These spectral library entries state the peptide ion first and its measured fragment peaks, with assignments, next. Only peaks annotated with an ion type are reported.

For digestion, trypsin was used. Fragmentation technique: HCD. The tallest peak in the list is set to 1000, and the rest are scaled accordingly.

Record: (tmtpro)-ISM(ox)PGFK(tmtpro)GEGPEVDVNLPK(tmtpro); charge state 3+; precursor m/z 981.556
305.215,191 <tag ion>
390.304,107 <a(1)>
418.299,228 <b(1)>
451.320,330 <y(1)>
505.331,125 <b(2)>
548.373,1000 <y(2)>
588.369,94 <b(3)-CH4SO>
652.366,88 <b(3)>
661.458,122 <y(3)>
693.411,35 <b(7)++>
775.500,106 <y(4)>
786.439,35 <b(9)++>
874.570,105 <y(5)>
928.000,34 <b(12)++>
960.223,190 <prec-CH4SO+++>
975.554,30 <prec-H2O+++>
977.537,32 <b(13)++>
989.596,75 <y(6)>
1035.045,50 <b(14)++>
1141.603,48 <b(16)++>
1146.146,53 <y(16)++>
1314.754,34 <y(9)>
1371.777,34 <y(10)>
1557.846,33 <y(12)>
Confidence: 99%

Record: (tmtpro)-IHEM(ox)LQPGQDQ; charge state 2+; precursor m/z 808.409
101.071,224 <immonium Q>
110.072,85 <immonium H>
147.077,209 <y(1)>
155.082,99 <internal PG>
186.087,84 <internal GQ>
244.093,128 <y(2)-H2O>
245.077,52 <y(2)-NH3>
262.103,233 <y(2)>
267.109,52 <internal HE>
283.140,554 <internal QPG>
301.114,125 <internal GQD>
305.214,128 <tag ion>
372.152,132 <y(3)-H2O>
390.162,64 <y(3)>
390.304,155 <a(1)>
398.167,861 <internal PGQD>
418.299,439 <b(1)>
430.156,61 <y(4)-NH3>
447.183,76 <y(4)>
472.764,214 <b(5)++>
526.226,101 <y(5)-H2O>
527.208,190 <y(5)-NH3>
527.363,124 <a(2)>
536.793,246 <b(6)++>
544.236,1000 <y(5)>
555.358,371 <b(2)>
654.284,63 <y(6)-H2O>
656.405,88 <a(3)>
684.400,452 <b(3)>
767.438,289 <b(4)-CH4SO>
831.435,271 <b(4)>
880.522,246 <b(5)-CH4SO>
916.526,110 <a(5)>
944.520,223 <b(5)>
1008.581,438 <b(6)-CH4SO>
1044.582,85 <a(6)>
1072.579,266 <b(6)>
Confidence: 99%